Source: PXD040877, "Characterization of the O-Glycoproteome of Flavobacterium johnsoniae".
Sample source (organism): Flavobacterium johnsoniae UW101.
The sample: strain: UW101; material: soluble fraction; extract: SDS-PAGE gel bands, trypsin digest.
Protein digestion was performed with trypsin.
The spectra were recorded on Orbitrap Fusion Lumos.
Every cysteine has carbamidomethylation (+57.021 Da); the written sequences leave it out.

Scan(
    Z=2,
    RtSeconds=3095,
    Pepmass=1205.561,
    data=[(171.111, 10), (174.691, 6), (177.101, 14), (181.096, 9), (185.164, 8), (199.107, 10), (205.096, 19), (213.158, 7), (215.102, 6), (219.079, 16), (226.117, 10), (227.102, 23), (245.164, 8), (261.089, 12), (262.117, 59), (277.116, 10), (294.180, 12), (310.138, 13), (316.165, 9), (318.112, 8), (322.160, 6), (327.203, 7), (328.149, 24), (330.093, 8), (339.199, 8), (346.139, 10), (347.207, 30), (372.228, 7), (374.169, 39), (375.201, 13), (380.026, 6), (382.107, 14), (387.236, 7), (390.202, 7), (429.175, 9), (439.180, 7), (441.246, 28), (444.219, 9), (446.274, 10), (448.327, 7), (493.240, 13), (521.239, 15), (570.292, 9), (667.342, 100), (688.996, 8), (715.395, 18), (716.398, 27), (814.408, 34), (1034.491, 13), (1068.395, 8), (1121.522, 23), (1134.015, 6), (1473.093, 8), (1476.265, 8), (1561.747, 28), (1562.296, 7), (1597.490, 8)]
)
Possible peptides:
* GFGIVDMEPTEISGYFPEFFK (99%)
Modifications: none
Calculated monoisotopic mass: 2409.1239 Da
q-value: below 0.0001
Precursor neutral mass: 2409.107 Da
Order not shown by the fragments: G1-F2, V5-E8, P9-I12, G14-Y15, F20-K21
Assigned peaks: 667.342 [y5], 262.117 [b3], 374.169 [internal FPE], 814.408 [y6], 347.207 [a4], 1561.747 [y13], 441.246 [y3], 328.149 [internal EPT], 1121.522 [y9], 227.102 [internal EP], 205.096 [b2], 521.239 [internal FPEF], 177.101 [a2], 310.138 [internal EPT-H2O], 1034.491 [y8], 375.201 [b4], 261.089 [internal ME], 294.180 [y2], 171.111 [internal GI], 199.107 [internal PT], 346.139 [internal VDM], 277.116 [internal EF], 181.096 [internal PT-H2O], 570.292 [y4], 185.164 [internal IV-CO], 213.158 [internal IV], 215.102 [internal VD]